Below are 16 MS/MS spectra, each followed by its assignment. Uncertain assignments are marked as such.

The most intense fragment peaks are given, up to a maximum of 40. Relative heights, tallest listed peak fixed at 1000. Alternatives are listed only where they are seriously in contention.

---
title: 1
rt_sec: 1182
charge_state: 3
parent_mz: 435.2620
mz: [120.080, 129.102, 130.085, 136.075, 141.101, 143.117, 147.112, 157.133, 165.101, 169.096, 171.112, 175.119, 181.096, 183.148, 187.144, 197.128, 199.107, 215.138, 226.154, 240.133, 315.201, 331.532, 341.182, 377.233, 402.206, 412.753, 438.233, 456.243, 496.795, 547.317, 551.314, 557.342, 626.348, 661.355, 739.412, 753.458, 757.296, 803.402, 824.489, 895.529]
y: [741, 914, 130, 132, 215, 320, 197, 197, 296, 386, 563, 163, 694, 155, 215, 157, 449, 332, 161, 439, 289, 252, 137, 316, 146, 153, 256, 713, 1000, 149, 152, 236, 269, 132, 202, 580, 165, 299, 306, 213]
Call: IPTPAAPVNKPAK
Probability: 99%
Organism: Caenorhabditis elegans
Neutral mass: 1302.764 Da
Peak assignments: y1-H2O 129.10 | y1-NH3 130.09 | y1 147.11 | a2 183.15 | int PAA 240.13 | y3 315.20 | y10+++ 331.53 | int TPAA 341.18 | y7++ 377.23 | y8++ 412.75 | int PTPAA 438.23 | y10++ 496.80 | y11++ 547.32 | b6 551.31 | y5 557.34 | y7 753.46 | y8 824.49 | y9 895.53

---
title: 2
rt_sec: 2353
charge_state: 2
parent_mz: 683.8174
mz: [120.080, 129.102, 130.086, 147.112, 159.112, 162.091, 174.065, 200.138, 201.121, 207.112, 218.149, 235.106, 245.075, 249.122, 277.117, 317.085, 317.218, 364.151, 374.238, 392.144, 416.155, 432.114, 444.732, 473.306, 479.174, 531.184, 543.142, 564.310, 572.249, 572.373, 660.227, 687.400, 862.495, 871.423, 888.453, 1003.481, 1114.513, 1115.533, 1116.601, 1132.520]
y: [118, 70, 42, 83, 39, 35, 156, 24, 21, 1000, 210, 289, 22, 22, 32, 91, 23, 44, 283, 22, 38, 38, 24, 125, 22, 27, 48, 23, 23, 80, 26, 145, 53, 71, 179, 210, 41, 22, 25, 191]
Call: FSEIGHQYEEK
Probability: 90%
Organism: Caenorhabditis elegans
Neutral mass: 1365.620 Da
Peak assignments: F immonium 120.08 | y1-H2O 129.10 | y1-NH3 130.09 | y1 147.11 | a2 207.11 | b2 235.11 | b3 364.15 | y8 1003.48 | y9-H2O 1114.51 | y9 1132.52

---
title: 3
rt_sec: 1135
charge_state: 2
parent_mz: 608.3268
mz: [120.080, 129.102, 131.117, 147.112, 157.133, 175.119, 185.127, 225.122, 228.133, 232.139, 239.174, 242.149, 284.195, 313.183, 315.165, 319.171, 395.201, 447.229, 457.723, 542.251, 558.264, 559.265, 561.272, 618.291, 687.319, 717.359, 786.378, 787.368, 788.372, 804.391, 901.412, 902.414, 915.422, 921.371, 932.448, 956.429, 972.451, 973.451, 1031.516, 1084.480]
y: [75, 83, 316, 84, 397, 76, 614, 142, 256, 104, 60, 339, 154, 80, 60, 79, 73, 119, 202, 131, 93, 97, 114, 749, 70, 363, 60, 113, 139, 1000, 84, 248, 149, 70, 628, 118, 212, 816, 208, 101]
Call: ALVQSVGNGASGR
Probability: 99%
Organism: Caenorhabditis elegans
Neutral mass: 1214.639 Da
Peak assignments: a2 157.13 | y1 175.12 | b2 185.13 | int VQ 228.13 | y2 232.14 | b3 284.20 | int VQS 315.17 | y3 319.17 | y5 447.23 | y10-H2O++ 457.72 | y6 561.27 | y7 618.29 | y8 717.36 | y9-H2O 786.38 | y9-NH3 787.37 | y9 804.39 | y10-NH3 915.42 | y10 932.45 | y11 1031.52

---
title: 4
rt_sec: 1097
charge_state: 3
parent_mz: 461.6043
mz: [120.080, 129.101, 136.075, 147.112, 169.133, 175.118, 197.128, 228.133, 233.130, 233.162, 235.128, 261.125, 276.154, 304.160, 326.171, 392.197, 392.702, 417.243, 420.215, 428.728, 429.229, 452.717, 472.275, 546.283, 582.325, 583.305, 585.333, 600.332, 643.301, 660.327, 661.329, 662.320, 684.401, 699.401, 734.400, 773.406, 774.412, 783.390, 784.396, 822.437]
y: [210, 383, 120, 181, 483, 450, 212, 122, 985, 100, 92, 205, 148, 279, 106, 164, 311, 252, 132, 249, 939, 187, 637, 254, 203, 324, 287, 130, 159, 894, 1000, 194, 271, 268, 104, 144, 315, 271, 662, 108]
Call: LKGASQVVQPVEK
Probability: 99%
Organism: Caenorhabditis elegans
Neutral mass: 1381.791 Da
Peak assignments: y1-H2O 129.10 | y1 147.11 | y2 276.15 | int PVE 326.17 | y4 472.28 | y5-H2O 582.33 | y5-NH3 583.31 | b6 585.33 | y5 600.33 | b7 684.40 | y6 699.40

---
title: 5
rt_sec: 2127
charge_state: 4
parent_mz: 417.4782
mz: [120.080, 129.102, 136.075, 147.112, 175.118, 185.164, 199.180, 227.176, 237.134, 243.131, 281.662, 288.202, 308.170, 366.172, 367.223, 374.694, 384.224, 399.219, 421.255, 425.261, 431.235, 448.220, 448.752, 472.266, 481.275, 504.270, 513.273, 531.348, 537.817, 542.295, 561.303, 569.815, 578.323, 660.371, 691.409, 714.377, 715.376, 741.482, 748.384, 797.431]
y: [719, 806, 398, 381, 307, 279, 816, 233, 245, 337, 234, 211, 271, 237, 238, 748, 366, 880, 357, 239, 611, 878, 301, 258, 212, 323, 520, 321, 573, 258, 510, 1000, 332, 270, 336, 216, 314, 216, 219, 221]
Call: VLYTSELLGEHHIR
Probability: 90%
Organism: Caenorhabditis elegans
Neutral mass: 1665.884 Da
Peak assignments: Y immonium 136.08 | y1 175.12 | a2 185.16 | y4++ 281.66 | y2 288.20 | y6++ 374.69 | y3 425.26 | y7++ 431.24 | y6 748.38

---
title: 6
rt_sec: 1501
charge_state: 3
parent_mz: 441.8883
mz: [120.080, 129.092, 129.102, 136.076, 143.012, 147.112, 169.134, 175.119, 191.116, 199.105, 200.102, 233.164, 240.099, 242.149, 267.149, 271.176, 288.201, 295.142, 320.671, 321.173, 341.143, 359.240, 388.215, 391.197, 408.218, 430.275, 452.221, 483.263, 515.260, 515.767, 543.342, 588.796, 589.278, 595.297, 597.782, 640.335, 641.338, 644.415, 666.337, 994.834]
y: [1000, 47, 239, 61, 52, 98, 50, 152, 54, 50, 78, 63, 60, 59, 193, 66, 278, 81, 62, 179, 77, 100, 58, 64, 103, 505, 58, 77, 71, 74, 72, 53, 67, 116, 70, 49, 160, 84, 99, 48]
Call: FFAQQLHASM[Oxidation]K
Probability: 99%
Organism: Caenorhabditis elegans
Neutral mass: 1322.643 Da
Peak assignments: F immonium 120.08 | y1-H2O 129.10 | y1 147.11 | a2 267.15 | b2 295.14 | y4 452.22 | y9-CH4SO++ 483.26 | y9++ 515.26 | b9++ 515.77 | y10++ 588.80 | y5 589.28

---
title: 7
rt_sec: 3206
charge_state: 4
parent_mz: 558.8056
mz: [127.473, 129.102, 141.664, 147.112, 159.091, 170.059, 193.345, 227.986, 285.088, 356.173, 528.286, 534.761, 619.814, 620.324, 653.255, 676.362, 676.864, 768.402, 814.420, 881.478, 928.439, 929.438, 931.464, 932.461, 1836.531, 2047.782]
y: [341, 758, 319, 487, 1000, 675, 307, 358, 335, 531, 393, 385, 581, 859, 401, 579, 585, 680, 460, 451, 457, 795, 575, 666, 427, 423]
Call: AFHLLADLLAVHPDSDELKK
Probability: 90%
Organism: Caenorhabditis elegans
Neutral mass: 2231.193 Da
Peak assignments: y1-H2O 129.10 | y1 147.11 | b3 356.17 | y9++ 534.76 | y11++ 619.81 | y12++ 676.36 | y12++ M+1 676.86 | b7 768.40 | b8 881.48 | y8 931.46 | y8 M+1 932.46

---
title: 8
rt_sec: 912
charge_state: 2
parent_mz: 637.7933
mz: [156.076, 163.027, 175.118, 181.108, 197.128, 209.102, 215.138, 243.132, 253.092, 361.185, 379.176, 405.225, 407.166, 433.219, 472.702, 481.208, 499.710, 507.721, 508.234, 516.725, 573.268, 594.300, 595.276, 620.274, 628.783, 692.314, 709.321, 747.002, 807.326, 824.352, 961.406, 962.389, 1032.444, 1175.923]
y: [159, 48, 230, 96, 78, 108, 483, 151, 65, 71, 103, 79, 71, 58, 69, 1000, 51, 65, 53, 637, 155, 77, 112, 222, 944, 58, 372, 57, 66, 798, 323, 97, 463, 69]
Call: EIAHDNSFGER
Probability: 99%
Organism: Caenorhabditis elegans
Neutral mass: 1273.572 Da
Peak assignments: y1 175.12 | int AH-CO 181.11 | int AH 209.10 | a2 215.14 | b2 243.13 | int HD 253.09 | y3 361.19 | b4-H2O 433.22 | y8++ 481.21 | y9-H2O++ 507.72 | y9++ 516.73 | y10++ 573.27 | y5 595.28 | precursor-H2O++ 628.78 | y6 709.32 | y7-NH3 807.33 | y7 824.35 | y8 961.41 | y9 1032.44

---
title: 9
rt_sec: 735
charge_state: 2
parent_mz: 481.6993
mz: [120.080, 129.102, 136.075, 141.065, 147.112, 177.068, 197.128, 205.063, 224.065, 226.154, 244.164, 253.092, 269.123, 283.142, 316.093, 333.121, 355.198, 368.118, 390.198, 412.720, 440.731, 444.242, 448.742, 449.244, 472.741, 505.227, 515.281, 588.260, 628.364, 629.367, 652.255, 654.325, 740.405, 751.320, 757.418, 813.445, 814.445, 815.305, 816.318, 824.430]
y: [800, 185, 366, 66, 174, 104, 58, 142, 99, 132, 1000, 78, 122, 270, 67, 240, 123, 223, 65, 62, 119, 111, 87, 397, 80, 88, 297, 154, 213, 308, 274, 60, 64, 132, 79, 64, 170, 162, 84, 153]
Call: FYM[Oxidation]DNEK
Probability: 98%
Organism: Caenorhabditis elegans
Neutral mass: 961.384 Da
Peak assignments: F immonium 120.08 | y1-H2O 129.10 | Y immonium 136.08 | y1 147.11 | a2 283.14 | y3 390.20 | y4 505.23 | y5-CH4SO 588.26 | y5 652.26

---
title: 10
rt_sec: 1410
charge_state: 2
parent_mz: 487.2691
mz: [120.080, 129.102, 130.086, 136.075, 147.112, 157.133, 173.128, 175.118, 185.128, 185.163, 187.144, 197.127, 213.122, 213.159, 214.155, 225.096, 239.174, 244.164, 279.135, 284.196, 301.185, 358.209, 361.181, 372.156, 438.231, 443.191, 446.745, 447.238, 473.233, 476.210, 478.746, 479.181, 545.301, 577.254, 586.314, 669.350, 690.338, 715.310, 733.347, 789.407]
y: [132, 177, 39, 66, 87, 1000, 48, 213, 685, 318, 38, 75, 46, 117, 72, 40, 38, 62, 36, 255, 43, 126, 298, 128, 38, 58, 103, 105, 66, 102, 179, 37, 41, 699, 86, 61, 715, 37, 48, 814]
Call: AIVITDGER
Probability: 99%
Organism: Caenorhabditis elegans
Neutral mass: 972.524 Da
Peak assignments: a2 157.13 | y1 175.12 | b2 185.13 | int IV-CO 185.16 | int IV 213.16 | b3 284.20 | y3 361.18 | y4 476.21 | y5 577.25 | y6 690.34 | y7 789.41

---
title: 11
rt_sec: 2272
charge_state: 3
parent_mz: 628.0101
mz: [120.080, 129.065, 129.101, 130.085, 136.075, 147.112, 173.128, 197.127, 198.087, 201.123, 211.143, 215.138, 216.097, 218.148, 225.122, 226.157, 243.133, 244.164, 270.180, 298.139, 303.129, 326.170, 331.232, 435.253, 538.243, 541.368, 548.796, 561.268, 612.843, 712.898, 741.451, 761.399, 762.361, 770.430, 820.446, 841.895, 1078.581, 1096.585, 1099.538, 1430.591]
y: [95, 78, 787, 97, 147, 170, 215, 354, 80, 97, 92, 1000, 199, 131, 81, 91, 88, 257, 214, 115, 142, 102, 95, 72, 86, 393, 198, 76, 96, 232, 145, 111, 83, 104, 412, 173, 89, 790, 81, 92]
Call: EITNSLKPEEAEPLLAK
Probability: 99%
Organism: Caenorhabditis elegans
Neutral mass: 1881.008 Da
Peak assignments: y1-H2O 129.10 | y1-NH3 130.09 | y1 147.11 | int TN-H2O 198.09 | y2-NH3 201.12 | int PL 211.14 | a2 215.14 | int TN 216.10 | y2 218.15 | b2-H2O 225.12 | b2 243.13 | int AEP 298.14 | int TNS 303.13 | b3-H2O 326.17 | y3 331.23 | y5 541.37 | y10++ 548.80 | y11++ 612.84 | y13++ 712.90 | y7 741.45 | y15++ 820.45 | y10-H2O 1078.58 | y10 1096.59

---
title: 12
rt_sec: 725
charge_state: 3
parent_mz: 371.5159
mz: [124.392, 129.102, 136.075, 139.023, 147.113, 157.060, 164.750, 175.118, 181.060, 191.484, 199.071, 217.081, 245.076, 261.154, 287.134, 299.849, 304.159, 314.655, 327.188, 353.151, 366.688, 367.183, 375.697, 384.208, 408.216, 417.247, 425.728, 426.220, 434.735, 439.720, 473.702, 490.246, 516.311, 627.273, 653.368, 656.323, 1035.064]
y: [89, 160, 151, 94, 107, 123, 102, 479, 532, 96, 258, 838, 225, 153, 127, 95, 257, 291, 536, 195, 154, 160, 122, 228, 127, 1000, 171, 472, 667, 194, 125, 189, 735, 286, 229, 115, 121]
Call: DETNHVIER
Probability: 99%
Organism: Caenorhabditis elegans
Neutral mass: 1111.526 Da
Peak assignments: y1 175.12 | a2 217.08 | b2 245.08 | y2-NH3 287.13 | y2 304.16 | y5++ 327.19 | y6-NH3++ 375.70 | y6++ 384.21 | y3 417.25 | y7-H2O++ 425.73 | y7-NH3++ 426.22 | y7++ 434.74 | y8-H2O++ 490.25 | y4 516.31 | y5 653.37

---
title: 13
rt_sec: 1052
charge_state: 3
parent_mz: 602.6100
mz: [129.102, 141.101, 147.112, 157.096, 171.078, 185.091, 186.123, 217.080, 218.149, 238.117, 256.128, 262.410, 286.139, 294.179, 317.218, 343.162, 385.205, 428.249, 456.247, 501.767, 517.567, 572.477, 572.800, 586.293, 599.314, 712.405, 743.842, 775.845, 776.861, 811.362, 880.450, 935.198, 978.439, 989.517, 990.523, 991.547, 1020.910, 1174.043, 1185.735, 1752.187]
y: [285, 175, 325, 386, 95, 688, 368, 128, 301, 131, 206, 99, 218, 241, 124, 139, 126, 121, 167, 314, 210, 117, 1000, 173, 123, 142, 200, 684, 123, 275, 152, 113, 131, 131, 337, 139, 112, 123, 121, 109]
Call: SPAPSDM[Oxidation]SHNSTAAAAFK
Probability: 90%
Organism: Caenorhabditis elegans
Neutral mass: 1804.808 Da
Peak assignments: y1-H2O 129.10 | y1 147.11 | a2 157.10 | b2 185.09 | b3-H2O 238.12 | b3 256.13 | y2 294.18 | y15+++ 517.57 | y15-CH4SO++ 743.84 | y15++ 775.85 | y16++ 811.36 | y9 880.45

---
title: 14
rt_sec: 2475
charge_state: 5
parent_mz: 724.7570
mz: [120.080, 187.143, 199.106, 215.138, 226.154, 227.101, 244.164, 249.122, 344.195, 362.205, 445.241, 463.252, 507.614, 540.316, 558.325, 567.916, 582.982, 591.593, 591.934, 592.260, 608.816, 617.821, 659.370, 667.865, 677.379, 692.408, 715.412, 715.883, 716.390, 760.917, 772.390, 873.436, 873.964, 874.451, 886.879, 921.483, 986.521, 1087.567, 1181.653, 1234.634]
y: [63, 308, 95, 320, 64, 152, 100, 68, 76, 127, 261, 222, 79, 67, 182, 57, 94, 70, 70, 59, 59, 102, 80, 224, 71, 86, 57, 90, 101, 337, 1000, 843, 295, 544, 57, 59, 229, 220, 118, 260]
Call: C[Carbamidomethyl]PM[Oxidation]SEEPKKETPAAEATPEPEIPKPEEIPFPK
Probability: 60%
Neutral mass: 3618.749 Da
Peak assignments: F immonium 120.08 | y2-H2O 226.15 | y2 244.16 | y9+++ 362.21 | y13+++ 507.61 | b15+++ 567.92 | y15+++ 582.98 | b16+++ 591.59 | y13++ 760.92 | y15++ 873.96 | y10 1181.65

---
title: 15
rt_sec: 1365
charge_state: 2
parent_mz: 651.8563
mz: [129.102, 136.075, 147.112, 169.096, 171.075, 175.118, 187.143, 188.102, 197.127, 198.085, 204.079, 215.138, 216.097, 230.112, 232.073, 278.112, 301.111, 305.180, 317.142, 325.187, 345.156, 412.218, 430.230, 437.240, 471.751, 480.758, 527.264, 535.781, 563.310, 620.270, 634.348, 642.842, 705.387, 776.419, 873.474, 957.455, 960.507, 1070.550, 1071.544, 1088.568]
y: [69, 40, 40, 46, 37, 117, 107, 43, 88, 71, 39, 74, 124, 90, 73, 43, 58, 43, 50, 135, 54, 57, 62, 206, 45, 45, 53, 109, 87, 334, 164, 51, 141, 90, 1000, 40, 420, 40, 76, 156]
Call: LTQSPAAATSSLR
Probability: 99%
Organism: Caenorhabditis elegans
Neutral mass: 1301.698 Da
Peak assignments: int PA 169.10 | y1 175.12 | a2 187.14 | int QS-CO 188.10 | b2-H2O 197.13 | int QS-H2O 198.09 | b2 215.14 | int QS 216.10 | int TQ 230.11 | int TQS 317.14 | b3-H2O 325.19 | b4-H2O 412.22 | b4 430.23 | y9++ 437.24 | y10-H2O++ 471.75 | y10++ 480.76 | y11-H2O++ 535.78 | y5 563.31 | y6 634.35 | precursor-H2O++ 642.84 | y7 705.39 | y8 776.42 | y9 873.47 | y10 960.51 | y11-H2O 1070.55 | y11-NH3 1071.54 | y11 1088.57

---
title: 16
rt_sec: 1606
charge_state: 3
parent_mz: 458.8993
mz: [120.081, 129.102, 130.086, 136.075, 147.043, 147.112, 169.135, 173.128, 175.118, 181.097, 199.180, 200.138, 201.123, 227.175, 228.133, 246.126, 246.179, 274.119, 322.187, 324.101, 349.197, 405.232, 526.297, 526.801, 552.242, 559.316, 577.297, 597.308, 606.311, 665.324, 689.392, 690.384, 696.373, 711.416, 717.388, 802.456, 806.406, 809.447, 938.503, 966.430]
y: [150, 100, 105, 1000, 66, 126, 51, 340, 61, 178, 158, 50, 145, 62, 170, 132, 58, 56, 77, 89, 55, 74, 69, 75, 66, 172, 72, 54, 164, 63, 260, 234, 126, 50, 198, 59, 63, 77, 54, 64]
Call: YC[Carbamidomethyl]LELHNQAVK
Probability: 99%
Organism: Caenorhabditis elegans
Neutral mass: 1373.676 Da
Peak assignments: y1-H2O 129.10 | y1-NH3 130.09 | Y immonium 136.08 | y1 147.11 | int C[Carbamidomethyl]L-CO 246.13 | y2 246.18 | int C[Carbamidomethyl]L 274.12 | b2 324.10 | y7++ 405.23 | y9++ 526.30 | y9++ M+1 526.80 | y5 559.32 | y10-H2O++ 597.31 | y10++ 606.31 | y6 696.37 | y8 938.50

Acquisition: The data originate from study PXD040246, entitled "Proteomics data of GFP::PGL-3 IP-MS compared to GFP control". Derived from Caenorhabditis elegans. Sample details: material: embryos; treatment: heat stress (26 °C); extract: GFP-Trap immunoprecipitation. enzyme=trypsin. Acquisition details: instrument Orbitrap Exploris 480, fragmentation HCD.